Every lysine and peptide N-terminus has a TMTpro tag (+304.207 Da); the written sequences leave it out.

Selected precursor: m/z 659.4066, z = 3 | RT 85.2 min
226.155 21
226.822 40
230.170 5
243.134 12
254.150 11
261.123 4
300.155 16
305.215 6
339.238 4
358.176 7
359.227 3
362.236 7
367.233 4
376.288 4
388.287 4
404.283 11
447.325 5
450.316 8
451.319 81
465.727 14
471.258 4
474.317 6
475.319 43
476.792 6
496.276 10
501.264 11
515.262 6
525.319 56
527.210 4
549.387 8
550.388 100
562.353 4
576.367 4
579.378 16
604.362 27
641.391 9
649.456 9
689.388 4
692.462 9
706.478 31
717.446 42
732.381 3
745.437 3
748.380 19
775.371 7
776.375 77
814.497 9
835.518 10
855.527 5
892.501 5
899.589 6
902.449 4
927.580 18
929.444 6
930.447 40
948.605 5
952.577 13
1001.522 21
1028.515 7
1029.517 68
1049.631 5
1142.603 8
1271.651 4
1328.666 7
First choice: VAELPLPPYIQK (confidence 0.99)
PTMs: only the fixed ones; Explained intensity: 37%; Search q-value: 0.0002; Precursor neutral mass: 1975.198 Da
Assigned peaks: tag ion = 305.215, internal PPY = 358.176, a1 = 376.288, b1 = 404.283, a2 = 447.325, y1 = 451.319, internal LPPY = 471.258, b2 = 475.319, y5(2+) = 476.792, y6(2+) = 525.319, y2-NH3 = 562.353, a3 = 576.367, y2 = 579.378, b3 = 604.362, y3 = 692.462, b4 = 717.446, b5 = 814.497, y4 = 855.527, a6 = 899.589, b6 = 927.580, y5 = 952.577, y6 = 1049.631

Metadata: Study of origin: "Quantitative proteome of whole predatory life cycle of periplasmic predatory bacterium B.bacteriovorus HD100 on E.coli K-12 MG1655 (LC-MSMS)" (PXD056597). The material is from Bdellovibrio bacteriovorus HD100. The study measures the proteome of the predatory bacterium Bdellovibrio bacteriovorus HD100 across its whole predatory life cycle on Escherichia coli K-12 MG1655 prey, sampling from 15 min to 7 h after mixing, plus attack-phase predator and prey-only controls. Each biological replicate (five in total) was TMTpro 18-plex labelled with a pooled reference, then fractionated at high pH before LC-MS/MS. The sample: strain: HD100 and K-12 MG1655; material: cell pellet; genotype: wild type; medium: Ca/HEPES buffer. Protein cleavage by trypsin. Measured on Orbitrap Fusion Lumos.